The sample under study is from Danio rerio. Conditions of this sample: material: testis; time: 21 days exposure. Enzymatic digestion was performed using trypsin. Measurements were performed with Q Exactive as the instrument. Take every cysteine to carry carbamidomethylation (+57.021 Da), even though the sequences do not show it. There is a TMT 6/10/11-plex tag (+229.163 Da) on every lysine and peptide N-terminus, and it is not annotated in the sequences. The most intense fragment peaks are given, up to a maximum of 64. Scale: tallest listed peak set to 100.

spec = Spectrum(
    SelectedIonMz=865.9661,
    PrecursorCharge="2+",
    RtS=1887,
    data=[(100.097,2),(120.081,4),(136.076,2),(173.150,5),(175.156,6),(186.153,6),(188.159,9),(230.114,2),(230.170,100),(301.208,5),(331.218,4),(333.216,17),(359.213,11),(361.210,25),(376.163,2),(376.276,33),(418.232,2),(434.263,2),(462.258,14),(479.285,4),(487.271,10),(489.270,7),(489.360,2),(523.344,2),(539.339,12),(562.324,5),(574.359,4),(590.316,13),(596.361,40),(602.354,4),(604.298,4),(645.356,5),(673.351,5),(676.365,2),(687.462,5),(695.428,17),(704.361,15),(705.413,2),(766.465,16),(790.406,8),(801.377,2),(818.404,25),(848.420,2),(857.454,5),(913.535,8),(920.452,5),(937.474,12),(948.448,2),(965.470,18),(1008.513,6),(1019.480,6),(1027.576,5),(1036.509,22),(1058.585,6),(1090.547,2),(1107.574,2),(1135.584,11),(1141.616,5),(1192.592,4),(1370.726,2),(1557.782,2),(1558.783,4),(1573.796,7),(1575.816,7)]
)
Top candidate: MTQNNFAVGYK
Match confidence: 99%
Other possibilities: none close
Calculated mass: 1729.9227 Da | Mass error: -2.9 ppm | Bond coverage: 10 of 10 | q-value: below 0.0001 | From protein: Non-selective voltage-gated ion channel VDAC2 (vdac2, Q8AWD0) | Organism: Danio rerio | Residues whose order the peaks leave open: none
Annotated peaks:
* 120.081 = imm. F
* 136.076 = imm. Y
* 230.114 = TQ internal
* 230.170 = tag ion
* 333.216 = a1
* 361.210 = b1
* 376.163 = NNF internal
* 376.276 = y1
* 434.263 = a2
* 462.258 = b2
* 539.339 = y2
* 562.324 = a3
* 590.316 = b3
* 596.361 = y3
* 676.365 = a4
* 695.428 = y4
* 704.361 = b4
* 766.465 = y5
* 790.406 = a5
* 801.377 = b5-NH3
* 818.404 = b5
* 857.454 = parent-NH3²⁺
* 913.535 = y6
* 937.474 = a6
* 948.448 = b6-NH3
* 965.470 = b6
* 1008.513 = a7
* 1019.480 = b7-NH3
* 1027.576 = y7
* 1036.509 = b7
* 1107.574 = a8
* 1135.584 = b8
* 1141.616 = y8
* 1192.592 = b9
* 1370.726 = y10